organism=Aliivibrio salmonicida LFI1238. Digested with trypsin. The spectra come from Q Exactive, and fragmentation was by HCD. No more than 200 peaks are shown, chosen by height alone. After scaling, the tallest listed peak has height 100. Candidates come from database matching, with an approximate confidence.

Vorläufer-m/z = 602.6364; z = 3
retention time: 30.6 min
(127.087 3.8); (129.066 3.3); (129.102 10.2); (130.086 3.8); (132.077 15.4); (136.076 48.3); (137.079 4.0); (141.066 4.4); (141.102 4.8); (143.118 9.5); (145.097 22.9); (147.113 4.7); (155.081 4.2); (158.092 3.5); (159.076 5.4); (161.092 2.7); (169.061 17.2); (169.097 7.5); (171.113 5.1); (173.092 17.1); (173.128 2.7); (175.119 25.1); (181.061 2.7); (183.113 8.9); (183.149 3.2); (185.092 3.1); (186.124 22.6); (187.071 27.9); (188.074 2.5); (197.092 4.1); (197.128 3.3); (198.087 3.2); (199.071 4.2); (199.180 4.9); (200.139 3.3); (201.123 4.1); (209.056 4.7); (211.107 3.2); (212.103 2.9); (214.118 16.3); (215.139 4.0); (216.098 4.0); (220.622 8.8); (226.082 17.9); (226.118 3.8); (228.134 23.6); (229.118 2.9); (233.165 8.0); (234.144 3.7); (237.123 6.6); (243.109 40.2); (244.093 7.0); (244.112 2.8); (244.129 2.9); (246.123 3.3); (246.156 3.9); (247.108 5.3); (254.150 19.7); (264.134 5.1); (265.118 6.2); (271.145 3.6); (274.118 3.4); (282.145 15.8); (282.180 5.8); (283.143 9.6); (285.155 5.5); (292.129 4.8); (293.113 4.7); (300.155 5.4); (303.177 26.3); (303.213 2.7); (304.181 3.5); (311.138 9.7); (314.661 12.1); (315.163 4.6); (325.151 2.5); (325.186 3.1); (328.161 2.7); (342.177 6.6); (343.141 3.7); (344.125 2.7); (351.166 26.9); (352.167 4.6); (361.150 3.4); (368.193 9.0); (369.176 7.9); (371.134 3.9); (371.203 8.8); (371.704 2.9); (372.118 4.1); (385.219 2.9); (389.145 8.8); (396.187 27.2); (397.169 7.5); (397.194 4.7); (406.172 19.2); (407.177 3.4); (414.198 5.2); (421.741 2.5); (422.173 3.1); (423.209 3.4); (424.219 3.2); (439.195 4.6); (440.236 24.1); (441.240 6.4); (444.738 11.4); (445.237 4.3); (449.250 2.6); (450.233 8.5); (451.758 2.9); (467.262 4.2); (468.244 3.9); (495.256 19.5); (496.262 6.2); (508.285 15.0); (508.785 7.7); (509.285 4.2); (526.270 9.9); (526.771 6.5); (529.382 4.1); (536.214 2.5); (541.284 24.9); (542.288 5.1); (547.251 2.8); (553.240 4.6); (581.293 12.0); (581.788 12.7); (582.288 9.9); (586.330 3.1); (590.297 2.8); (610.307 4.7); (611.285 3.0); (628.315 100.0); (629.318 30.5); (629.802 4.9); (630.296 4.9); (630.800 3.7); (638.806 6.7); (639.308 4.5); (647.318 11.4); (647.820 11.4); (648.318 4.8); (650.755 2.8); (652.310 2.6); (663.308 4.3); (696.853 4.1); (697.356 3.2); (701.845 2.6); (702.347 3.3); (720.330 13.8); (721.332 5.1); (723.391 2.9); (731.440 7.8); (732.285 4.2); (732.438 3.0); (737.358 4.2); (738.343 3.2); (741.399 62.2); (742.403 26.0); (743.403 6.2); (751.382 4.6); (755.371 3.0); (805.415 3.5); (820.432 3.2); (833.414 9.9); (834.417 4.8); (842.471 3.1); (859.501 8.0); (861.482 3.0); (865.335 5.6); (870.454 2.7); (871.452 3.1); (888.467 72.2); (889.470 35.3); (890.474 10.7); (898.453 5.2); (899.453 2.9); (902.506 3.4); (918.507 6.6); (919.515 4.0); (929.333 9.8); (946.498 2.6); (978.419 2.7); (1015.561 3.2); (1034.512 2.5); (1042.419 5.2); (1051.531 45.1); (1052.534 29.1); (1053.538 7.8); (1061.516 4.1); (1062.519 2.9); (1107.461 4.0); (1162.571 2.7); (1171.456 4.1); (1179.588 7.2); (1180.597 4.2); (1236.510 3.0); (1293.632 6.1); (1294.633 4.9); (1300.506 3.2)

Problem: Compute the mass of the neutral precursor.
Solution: That works out to 1804.887 Da: (m/z − 1.00728) × 3.

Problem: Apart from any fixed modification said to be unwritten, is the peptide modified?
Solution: Negative.

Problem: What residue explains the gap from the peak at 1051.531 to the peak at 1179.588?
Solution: A gap of 128.057 fits glutamine (Q), residue mass 128.059.

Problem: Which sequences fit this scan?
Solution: EGLNVNQYFISTHGAR (prob. 99%)

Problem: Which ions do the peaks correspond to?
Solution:
ion	m/z
y6	628.315
y8	888.467
y7	741.399
immonium Y	136.076
y9	1051.531
NQ internal	243.109
y8 isotope	889.470
y6 isotope	629.318
y9 isotope	1052.534
b2	187.071
b4-H2O	396.187
y3	303.177
y7 isotope	742.403
y1	175.119
y5	541.284
y4	440.236
LN internal	228.134
NV-CO internal	186.124
b5-H2O	495.256
NQY internal	406.172
b2-H2O	169.061
NV internal	214.118
b3-H2O	282.145
y10-NH3^2	581.788
y6^2	314.661
y10-H2O^2	581.293
y11^2	647.318
y8^2	444.738
y11^2 isotope	647.820
y8 2nd isotope	890.474
y10-NH3^2 isotope	582.288
y9^2	526.270
YF internal	311.138
YF-CO internal	283.143
GL-CO internal	143.118
IS-H2O internal	183.113
y4^2	220.622
y7^2	371.203
y9 2nd isotope	1053.538
b4-NH3	397.169
y10	1179.588
y11-NH3^2	638.806
VNQ internal	342.177
y9^2 isotope	526.771
y4 isotope	441.240
y7 2nd isotope	743.403
b5-H2O isotope	496.262
y11	1293.632
GLN internal	285.155
a2	159.076
b3	300.155
b4	414.198
QY-CO internal	264.134
GL internal	171.113
y5 isotope	542.288
y11 isotope	1294.633
y11^2 2nd isotope	648.318
QY internal	292.129
y6-H2O	610.307
b4-H2O isotope	397.194
y6^2 isotope	315.163
NQYF internal	553.240
QYF internal	439.195
y11-NH3^2 isotope	639.308
y8^2 isotope	445.237
b7-H2O	737.358
y10 isotope	1180.597
y12^2	696.853
IS internal	201.123
immonium Y isotope	137.079
y2	246.156
y5^2	271.145
y1-NH3	158.092
y3 isotope	304.181
NQY internal isotope	407.177
y4-NH3	423.209
GA internal	129.066
LN-CO internal	200.139
YFI internal	424.219
b7-NH3	738.343
y12^2 isotope	697.356
b7	755.371
y6-NH3	611.285
y7^2 isotope	371.704
y7-H2O	723.391
NQ internal isotope	244.112
y10^2	590.297
NVN internal	328.161
y10-NH3	1162.571
y8-H2O	870.454
IS-CO internal	173.128
b2 isotope	188.074
y9-NH3	1034.512

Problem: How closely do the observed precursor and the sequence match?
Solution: Expected m/z 602.6358; deviation +1.0 ppm.